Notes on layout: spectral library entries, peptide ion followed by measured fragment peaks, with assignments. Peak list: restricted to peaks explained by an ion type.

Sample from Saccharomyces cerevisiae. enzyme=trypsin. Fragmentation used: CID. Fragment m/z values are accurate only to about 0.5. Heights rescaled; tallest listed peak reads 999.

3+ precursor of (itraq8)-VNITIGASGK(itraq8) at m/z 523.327
mz 362.1 abund 68 = y5 2+; mz 414.1 abund 314 = b5-H2O 2+; mz 418.5 abund 94 = y6 2+; mz 423.2 abund 202 = b5 2+; mz 451.2 abund 552 = y1; mz 452.1 abund 692 = b6 2+; mz 487.3 abund 999 = b7 2+; mz 508.2 abund 889 = y2; mz 509.2 abund 65 = y2 isotope; mz 517.3 abund 899 = precursor-H2O 3+;
mz 530.8 abund 891 = b8 2+; mz 550.2 abund 513 = b9-H2O 2+; mz 559.3 abund 186 = b9 2+; mz 595.3 abund 307 = y3; mz 631.3 abund 87 = b3; mz 666.3 abund 36 = y4; mz 723.3 abund 107 = y5; mz 732.4 abund 99 = b4; mz 902.5 abund 62 = b6
Chance of being right: 99%

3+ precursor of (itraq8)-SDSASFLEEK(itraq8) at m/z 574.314
mz 355.2 abund 77 = y3 2+; mz 441.3 abund 179 = b6-H2O 2+; mz 450.0 abund 103 = b6 2+; mz 451.2 abund 583 = y1; mz 452.3 abund 121 = y1 isotope; mz 485.2 abund 33 = y5 2+; mz 506.9 abund 999 = b7 2+; mz 562.2 abund 212 = y2-H2O or b8-H2O 2+; mz 580.3 abund 260 = y2; mz 581.3 abund 89 = y2 isotope;
mz 636.0 abund 881 = b9 2+; mz 691.3 abund 28 = y3-H2O; mz 709.2 abund 208 = y3; mz 710.2 abund 80 = y3 isotope; mz 752.4 abund 59 = b5; mz 899.4 abund 120 = b6; mz 1012.4 abund 83 = b7; mz 1013.4 abund 65 = b7 isotope
Chance of being right: 99%

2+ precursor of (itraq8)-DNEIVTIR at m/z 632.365
mz 271.1 abund 45 = y2-NH3; mz 288.1 abund 49 = y2; mz 372.1 abund 54 = y3-NH3; mz 389.0 abund 121 = y3; mz 420.1 abund 579 = b1; mz 471.2 abund 47 = y4-NH3; mz 488.5 abund 159 = y4; mz 534.3 abund 47 = b2; mz 601.3 abund 516 = y5; mz 602.3 abund 107 = y5 isotope;
mz 623.3 abund 232 = precursor-H2O 2+; mz 663.3 abund 536 = b3; mz 730.4 abund 51 = y6; mz 776.4 abund 301 = b4; mz 844.5 abund 999 = y7; mz 847.5 abund 41 = a5; mz 875.5 abund 477 = b5; mz 958.3 abund 238 = b6-H2O; mz 959.3 abund 106 = b6-H2O isotope; mz 976.5 abund 201 = b6;
mz 1071.5 abund 199 = b7-H2O; mz 1089.6 abund 153 = b7
Chance of being right: 99%

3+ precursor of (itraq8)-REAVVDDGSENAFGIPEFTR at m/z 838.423
mz 423.1 abund 165 = y3; mz 430.2 abund 133 = b5 2+; mz 487.8 abund 527 = b6 2+; mz 545.3 abund 841 = b7 2+; mz 573.3 abund 109 = b2-NH3; mz 631.9 abund 114 = y11-H2O 2+; mz 649.3 abund 893 = y5; mz 681.8 abund 292 = b10 2+; mz 730.3 abund 127 = b11-NH3 2+ or b11-H2O 2+; mz 738.8 abund 504 = b11 2+;
mz 760.4 abund 282 = b4; mz 762.2 abund 156 = y6; mz 765.9 abund 97 = b12-NH3 2+ or b12-H2O 2+; mz 774.4 abund 999 = b12 2+; mz 819.3 abund 425 = y7; mz 820.2 abund 139 = y7 isotope; mz 847.8 abund 111 = b13 2+; mz 876.4 abund 756 = b14 2+; mz 924.4 abund 90 = b15-NH3 2+ or b15-H2O 2+; mz 932.9 abund 753 = b15 2+;
mz 966.5 abund 721 = y8; mz 974.2 abund 123 = b6; mz 1037.5 abund 260 = y9; mz 1045.8 abund 94 = b17 2+; mz 1133.4 abund 92 = y10-H2O; mz 1151.4 abund 257 = y10; mz 1152.4 abund 77 = y10 isotope; mz 1170.2 abund 77 = b19 2+; mz 1362.4 abund 70 = b10; mz 1424.6 abund 470 = y13;
mz 1425.6 abund 73 = y13 isotope; mz 1539.6 abund 302 = y14
Chance of being right: 99%